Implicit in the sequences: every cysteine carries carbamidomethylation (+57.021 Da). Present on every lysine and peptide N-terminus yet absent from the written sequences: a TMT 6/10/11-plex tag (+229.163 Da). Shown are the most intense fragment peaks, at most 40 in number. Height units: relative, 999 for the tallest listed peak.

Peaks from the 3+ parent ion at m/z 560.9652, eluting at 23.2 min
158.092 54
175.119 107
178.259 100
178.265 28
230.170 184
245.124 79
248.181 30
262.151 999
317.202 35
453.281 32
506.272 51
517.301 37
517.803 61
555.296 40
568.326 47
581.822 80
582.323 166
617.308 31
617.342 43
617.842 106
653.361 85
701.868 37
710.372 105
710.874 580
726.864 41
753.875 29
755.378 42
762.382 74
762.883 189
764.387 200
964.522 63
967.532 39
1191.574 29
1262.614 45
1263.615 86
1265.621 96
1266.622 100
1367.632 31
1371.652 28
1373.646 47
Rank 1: STKEEEAADSR
Estimated probability: 99%
Also possible: none
Modifications: only the fixed ones
Molecular formula: C63[13C]8H119N17[15N]2O27
Precursor mass error: +0.3 ppm
Explained intensity: 40%
Bonds covered: 6 of 10
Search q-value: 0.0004
Residues whose order the peaks leave open: T2-E5, A8-D9
Peaks accounted for: y1 +R at 175.119 | y2 +S at 262.151 | b1 +S at 317.202 | b5^2 at 517.301 | b6^2 +E at 581.822 | b7^2 +A at 617.342 | b9^2 +AD at 710.372 | y1-17 at 158.092 | y2-17 at 245.124 | cleaved tag at 230.170

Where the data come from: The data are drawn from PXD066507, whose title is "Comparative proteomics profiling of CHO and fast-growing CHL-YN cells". The material is from Cricetulus griseus. Sample conditions: tmt channels: CHO-K1-IgG cells, CHL-YN-IgG cells, lung tissue (triplicates); fraction: 23. The protein sample was treated with trypsin for digestion. The fragmentation method was HCD, and the measurements were made on Orbitrap Fusion Lumos.